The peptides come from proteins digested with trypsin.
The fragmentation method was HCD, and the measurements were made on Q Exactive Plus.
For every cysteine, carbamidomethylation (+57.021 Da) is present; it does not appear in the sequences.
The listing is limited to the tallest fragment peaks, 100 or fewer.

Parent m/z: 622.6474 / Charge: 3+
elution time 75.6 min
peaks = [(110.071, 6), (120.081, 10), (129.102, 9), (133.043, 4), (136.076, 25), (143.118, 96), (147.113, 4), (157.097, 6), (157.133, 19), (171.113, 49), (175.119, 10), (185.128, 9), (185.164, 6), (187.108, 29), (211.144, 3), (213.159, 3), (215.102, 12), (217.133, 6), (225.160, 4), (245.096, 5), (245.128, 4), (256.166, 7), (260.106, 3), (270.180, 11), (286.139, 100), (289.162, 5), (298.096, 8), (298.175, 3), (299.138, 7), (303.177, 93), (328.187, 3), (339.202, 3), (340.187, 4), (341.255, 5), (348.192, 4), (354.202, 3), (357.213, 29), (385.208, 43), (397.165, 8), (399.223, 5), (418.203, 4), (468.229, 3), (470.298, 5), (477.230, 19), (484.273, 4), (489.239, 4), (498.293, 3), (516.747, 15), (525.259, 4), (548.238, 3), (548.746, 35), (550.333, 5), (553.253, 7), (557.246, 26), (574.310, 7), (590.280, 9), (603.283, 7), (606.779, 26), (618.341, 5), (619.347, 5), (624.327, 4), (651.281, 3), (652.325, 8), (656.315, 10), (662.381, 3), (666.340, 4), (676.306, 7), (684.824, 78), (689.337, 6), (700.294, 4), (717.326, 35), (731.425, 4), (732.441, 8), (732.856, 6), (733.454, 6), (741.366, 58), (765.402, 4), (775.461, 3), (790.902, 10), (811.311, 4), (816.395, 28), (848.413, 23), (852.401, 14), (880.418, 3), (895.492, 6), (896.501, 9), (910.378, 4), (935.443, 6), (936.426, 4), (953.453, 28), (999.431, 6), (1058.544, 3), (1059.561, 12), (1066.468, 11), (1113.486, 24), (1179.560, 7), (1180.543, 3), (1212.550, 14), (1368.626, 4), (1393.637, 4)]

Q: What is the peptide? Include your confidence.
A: GIDVIGVVCHVNNADQR
Estimated confidence: confident, 99%
Could also be: none

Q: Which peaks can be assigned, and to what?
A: 175.119 (y1), 303.177 (y2), 418.203 (y3), 489.239 (y4), 603.283 (y5), 717.326 (y6), 816.395 (y7), 953.453 (y8), 477.230 (y8(2+)), 1113.486 (y9), 557.246 (y9(2+)), 1212.550 (y10), 606.779 (y10(2+)), 656.315 (y11(2+)), 684.824 (y12(2+)), 741.366 (y13(2+)), 790.902 (y14(2+)), 848.413 (y15(2+)), 171.113 (b2), 286.139 (b3), 385.208 (b4), 498.293 (b5), 700.294 (y6-NH3), 935.443 (y8-H2O), 936.426 (y8-NH3), 468.229 (y8-H2O(2+)), 548.238 (y9-H2O(2+)), 676.306 (y12-NH3(2+)), 732.856 (y13-NH3(2+)), 143.118 (a2), 357.213 (a4), 470.298 (a5), 129.102 (GV-CO internal), 157.097 (GV internal), 185.164 (VI-CO internal), 187.108 (DV-CO internal), 213.159 (VI internal), 215.102 (DV internal), 256.166 (GVV internal), 260.106 (VC internal), 270.180 (VIG internal), 298.096 (CH internal), 328.187 (IDV internal), 397.165 (VCH internal), 110.071 (imm H), 133.043 (imm C(cam))

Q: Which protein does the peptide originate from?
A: Tropinone reductase-like 3 (Mp_5g06500, A0AAF6BFL1), residues 60 to 76 (not unique: other genes encoding it, 1).

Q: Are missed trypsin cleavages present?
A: Missed sites: 0.

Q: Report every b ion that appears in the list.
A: b2, b3, b4 and b5.